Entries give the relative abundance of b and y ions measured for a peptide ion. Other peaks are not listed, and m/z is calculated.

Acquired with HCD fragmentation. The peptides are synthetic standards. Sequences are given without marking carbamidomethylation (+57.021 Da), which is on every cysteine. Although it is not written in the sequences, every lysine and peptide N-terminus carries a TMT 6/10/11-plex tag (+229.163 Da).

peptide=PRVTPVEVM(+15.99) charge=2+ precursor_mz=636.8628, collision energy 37
[166.053] 4399 [y1]
[265.122] 1300 [y2]
[342.224] 500 [b4(2+)]
[390.750] 300 [b5(2+)]
[440.284] 2000 [b6(2+)]
[483.324] 400 [b2]
[504.806] 10000 [b7(2+)]
[554.340] 1700 [b8(2+)]
[590.285] 200 [y5]
[683.440] 800 [b4]
[780.493] 200 [b5]
[879.561] 1600 [b6]
[1008.604] 6899 [b7]
[1107.672] 400 [b8]

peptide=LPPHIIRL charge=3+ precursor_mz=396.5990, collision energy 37
[288.203] 900 [y2]
[326.219] 200 [y5(2+)]
[337.713] 300 [b4(2+)]
[343.254] 10000 [b1]
[374.745] 200 [y6(2+)]
[401.287] 2200 [y3]
[440.307] 600 [b2]
[514.371] 1300 [y4]
[651.430] 600 [y5]
[748.483] 200 [y6]

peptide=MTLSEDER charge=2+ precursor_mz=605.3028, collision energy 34
[175.119] 1801 [y1]
[304.162] 10000 [y2]
[361.211] 700 [b1]
[419.188] 300 [y3]
[462.258] 400 [b2]
[575.342] 400 [b3]
[662.374] 200 [b4]
[791.417] 300 [b5]
[849.395] 200 [y7]
[906.444] 2300 [b6]
[1035.487] 200 [b7]